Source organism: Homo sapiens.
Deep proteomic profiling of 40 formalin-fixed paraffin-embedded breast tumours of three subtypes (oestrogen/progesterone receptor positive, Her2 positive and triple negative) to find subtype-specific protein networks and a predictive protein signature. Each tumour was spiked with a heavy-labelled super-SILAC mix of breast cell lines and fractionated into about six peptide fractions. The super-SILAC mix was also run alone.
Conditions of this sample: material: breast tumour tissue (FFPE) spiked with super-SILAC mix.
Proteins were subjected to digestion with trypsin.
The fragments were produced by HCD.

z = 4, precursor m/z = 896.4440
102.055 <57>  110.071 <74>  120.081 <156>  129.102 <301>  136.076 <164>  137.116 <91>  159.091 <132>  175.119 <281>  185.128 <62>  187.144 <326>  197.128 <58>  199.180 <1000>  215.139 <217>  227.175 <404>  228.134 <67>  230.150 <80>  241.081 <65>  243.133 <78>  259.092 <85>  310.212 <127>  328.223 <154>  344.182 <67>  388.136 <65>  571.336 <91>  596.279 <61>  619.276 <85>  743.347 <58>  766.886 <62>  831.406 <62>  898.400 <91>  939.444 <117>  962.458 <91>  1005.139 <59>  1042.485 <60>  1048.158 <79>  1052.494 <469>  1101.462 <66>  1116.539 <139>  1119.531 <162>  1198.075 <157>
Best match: LITLEEEMTKYKPESEELTAERITEFC(cam)HR
Assignment confidence: highly likely
Molecular formula: C155H248N40O53S2
Calculated mass: 3581.7382 Da
Precursor error: +2.4 ppm
Bond coverage: 13 of 28
Neutral mass: 3581.747 Da
Order taken from the database: E6-K10, P13-E14, S15-E16, L18-R22, I23-E25, F26-H28
Peaks accounted for:
immonium E	102.055
immonium H	110.071
immonium F	120.081
immonium Y	136.076
y1	175.119
internal IT-CO	187.144
internal IT-H2O	197.128
a2	199.180
internal IT	215.139
b2	227.175
internal TK	230.150
internal EE-H2O	241.081
internal LE	243.133
internal EE	259.092
b3-H2O	310.212
b3	328.223
internal TLE	344.182
internal EEE	388.136
y4	619.276
y12++	766.886
y13++	831.406
y15++	939.444
y7	962.458
y24+++	1005.139
y25+++	1048.158
y17++	1052.494
y18++	1116.539
y27+++	1119.531
y19++	1198.075